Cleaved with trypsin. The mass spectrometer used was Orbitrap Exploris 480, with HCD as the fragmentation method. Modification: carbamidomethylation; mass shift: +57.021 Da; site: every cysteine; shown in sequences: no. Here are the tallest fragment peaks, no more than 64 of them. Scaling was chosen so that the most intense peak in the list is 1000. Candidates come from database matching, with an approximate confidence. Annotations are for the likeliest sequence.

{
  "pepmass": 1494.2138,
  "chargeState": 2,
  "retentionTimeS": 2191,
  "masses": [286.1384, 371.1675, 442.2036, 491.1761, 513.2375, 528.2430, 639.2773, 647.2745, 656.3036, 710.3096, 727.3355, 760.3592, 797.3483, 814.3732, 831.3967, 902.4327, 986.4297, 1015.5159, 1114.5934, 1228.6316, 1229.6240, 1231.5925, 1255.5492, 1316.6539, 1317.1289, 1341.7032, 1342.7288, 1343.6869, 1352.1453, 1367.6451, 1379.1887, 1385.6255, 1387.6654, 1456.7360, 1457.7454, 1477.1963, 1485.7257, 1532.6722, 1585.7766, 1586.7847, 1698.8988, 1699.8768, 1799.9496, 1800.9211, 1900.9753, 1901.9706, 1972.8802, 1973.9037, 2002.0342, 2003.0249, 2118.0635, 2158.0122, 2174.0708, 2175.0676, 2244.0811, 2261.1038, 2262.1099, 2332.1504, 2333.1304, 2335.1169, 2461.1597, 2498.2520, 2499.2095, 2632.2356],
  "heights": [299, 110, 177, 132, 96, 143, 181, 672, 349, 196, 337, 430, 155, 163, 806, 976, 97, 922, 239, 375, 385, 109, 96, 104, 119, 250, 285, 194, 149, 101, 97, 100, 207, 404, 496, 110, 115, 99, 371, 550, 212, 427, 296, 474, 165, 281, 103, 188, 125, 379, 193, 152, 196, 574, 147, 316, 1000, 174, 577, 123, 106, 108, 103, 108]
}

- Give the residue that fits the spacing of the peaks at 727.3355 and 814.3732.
  Observed difference: 87.0377. Matching residue: serine (S). Residue mass: 87.0320.

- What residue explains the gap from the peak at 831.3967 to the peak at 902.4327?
  With a residue mass of 71.0371, alanine (A) matches the gap of 71.0360.

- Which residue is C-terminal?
  Aspartate [D].

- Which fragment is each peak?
  491.18  y4
647.27  y5
760.36  y6
831.40  y7
902.43  y8
1015.52  y9
1114.59  y10
1228.63  y11
1341.70  y12
1456.74  y13
1585.78  y14
1698.90  y15
1900.98  y17
2002.03  y18
2174.07  y20
2261.10  y21
2332.15  y22
286.14  b3
528.24  b6
656.30  b7
727.34  b8
814.37  b9
986.43  b11
1972.88  b20
2244.08  y21-NH3
639.28  b7-NH3
710.31  b8-NH3
797.35  b9-NH3
1385.63  b15-NH3
1485.73  precursor-NH3²⁺
371.17  internal AGNQ
1457.75  y13 13C
1586.78  y14 13C
1901.97  y17 13C

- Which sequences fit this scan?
  DVAAGNQASGDTTTLEDLNVLAALRQNDD
ID confidence: 99%
Other contenders: none

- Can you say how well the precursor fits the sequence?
  The error is +0.5 ppm relative to the theoretical m/z of 1494.2131.

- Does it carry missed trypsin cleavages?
  The missed-cleavage count is 1, with no cut after R25.

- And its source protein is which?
  Acetyl-coenzyme A synthetase (acsA, Q1D984), residues 630 to 658.

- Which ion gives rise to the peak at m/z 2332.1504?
  The peak at m/z 2332.1504 comes from y22, that is, the last 22 residues (ASGDTTTLEDLNVLAALRQNDD), charge 1+.